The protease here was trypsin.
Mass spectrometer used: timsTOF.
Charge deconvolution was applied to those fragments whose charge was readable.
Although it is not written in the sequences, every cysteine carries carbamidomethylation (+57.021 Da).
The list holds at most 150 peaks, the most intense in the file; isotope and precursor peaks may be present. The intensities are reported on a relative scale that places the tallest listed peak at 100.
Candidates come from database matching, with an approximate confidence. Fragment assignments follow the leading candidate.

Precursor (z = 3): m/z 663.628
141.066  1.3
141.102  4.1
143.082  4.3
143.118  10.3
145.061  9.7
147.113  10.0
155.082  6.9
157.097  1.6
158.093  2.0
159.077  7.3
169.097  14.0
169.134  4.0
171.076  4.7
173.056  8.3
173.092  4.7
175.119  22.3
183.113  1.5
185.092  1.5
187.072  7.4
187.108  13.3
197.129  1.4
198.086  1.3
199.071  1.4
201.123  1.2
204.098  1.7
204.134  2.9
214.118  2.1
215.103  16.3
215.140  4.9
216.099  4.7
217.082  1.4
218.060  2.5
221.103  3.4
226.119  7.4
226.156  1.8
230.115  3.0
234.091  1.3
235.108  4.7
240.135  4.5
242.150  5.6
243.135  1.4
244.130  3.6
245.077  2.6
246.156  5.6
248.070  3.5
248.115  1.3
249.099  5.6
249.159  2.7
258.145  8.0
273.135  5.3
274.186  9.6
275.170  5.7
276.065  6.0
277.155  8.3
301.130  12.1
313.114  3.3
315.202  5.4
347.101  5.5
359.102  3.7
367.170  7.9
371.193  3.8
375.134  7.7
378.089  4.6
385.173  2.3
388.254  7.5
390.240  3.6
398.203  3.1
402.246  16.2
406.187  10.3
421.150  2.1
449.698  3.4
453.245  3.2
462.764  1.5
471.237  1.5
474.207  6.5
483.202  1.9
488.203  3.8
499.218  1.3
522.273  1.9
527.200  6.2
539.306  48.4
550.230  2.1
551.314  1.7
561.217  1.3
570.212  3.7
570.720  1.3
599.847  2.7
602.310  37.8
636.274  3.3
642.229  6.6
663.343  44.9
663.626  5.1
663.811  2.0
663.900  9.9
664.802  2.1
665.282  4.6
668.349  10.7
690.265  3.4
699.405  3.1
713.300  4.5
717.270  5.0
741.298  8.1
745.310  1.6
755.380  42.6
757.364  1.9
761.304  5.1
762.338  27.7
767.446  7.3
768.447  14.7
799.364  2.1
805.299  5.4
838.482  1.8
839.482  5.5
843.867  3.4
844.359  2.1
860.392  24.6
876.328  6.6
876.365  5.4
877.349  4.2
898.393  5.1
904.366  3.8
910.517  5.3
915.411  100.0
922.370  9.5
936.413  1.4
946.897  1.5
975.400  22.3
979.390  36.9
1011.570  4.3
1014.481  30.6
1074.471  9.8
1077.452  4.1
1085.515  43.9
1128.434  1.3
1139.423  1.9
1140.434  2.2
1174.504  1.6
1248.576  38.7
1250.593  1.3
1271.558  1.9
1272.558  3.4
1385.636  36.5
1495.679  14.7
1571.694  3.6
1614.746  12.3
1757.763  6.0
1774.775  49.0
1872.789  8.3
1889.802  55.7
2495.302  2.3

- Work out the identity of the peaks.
  175.119	y1 +R
274.186	y2 +V
402.246	y3 +Q
539.306	y4 +H
668.349	y5 +E
755.380	y6 +S
915.411	y7 +C
1014.481	y8 +V
1085.515	y9 +A
1248.576	y10 +Y
1385.636	y11 +H
1614.746	y13 +TQ
1774.775	y14 +C
1889.802	y15 +D
215.103	b2 +VD
375.134	b3 +C
741.298	b6 +TQH
904.366	b7 +Y
975.400	b8 +A
488.203	b8^2
1074.471	b9 +V
158.093	y1-17
522.273	y4-17
898.393	y7-17
449.698	y7-17^2
1495.679	y12-18
799.364	y13-17^2
1757.763	y14-17
1872.789	y15-17
717.270	b12-17^2
187.108	a2
713.300	a6
876.365	a7
663.626	precursor^3
199.071	int SE-18
217.082	int SE
230.115	int TQ
235.108	int YA
248.070	int CS
273.135	int HY-28
276.065	int DC
301.130	int HY
367.170	int TQH
471.237	int HYAV
527.200	int CTQH

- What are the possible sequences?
  VDCTQHYAVCSEHQVR
Posterior probability: 0.99

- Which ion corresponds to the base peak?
  The ion at m/z 915.411 is y7, corresponding to the last 7 residues (CSEHQVR), charge 1+.

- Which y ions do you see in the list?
  y1, y2, y3, y4, y5, y6, y7, y8, y9, y10, y11, y13, y14 and y15.

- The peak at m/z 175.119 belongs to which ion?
  m/z 175.119 is labelled y1, which refers to the last residue (R), charge 1+.